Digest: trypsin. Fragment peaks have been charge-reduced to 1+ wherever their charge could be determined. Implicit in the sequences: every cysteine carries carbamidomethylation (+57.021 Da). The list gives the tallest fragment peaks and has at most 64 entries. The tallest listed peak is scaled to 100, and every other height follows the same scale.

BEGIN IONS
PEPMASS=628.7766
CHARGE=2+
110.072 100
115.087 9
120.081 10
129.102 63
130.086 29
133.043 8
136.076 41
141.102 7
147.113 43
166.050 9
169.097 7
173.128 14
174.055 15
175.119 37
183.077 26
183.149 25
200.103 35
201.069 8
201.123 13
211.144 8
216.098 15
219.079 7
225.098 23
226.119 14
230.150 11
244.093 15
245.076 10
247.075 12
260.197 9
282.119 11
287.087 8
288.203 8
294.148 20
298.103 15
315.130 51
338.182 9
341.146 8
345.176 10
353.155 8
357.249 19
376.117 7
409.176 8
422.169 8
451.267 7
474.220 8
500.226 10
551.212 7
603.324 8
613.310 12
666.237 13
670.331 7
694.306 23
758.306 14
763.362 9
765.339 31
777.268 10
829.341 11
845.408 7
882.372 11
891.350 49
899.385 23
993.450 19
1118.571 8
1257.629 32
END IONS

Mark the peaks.
147.113 y1 +K
294.148 y2 +M(+15.99)
409.176 y3 +D
758.306 y6 +GYE
829.341 y7 +A
200.103 b2 +AQ
315.130 b3 +D
129.102 y1-18
130.086 y1-17
230.150 y2-64
345.176 y3-64
474.220 y4-64
694.306 y6-64
765.339 y7-64
993.450 y9-64
183.077 b2-17
298.103 b3-17
136.076 Imm-Y

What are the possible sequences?
AQDIAGYEDM(+15.99)K (confident, 99%)

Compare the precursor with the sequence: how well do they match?
The mass error is -0.3 ppm, as the calculated m/z is 628.7768.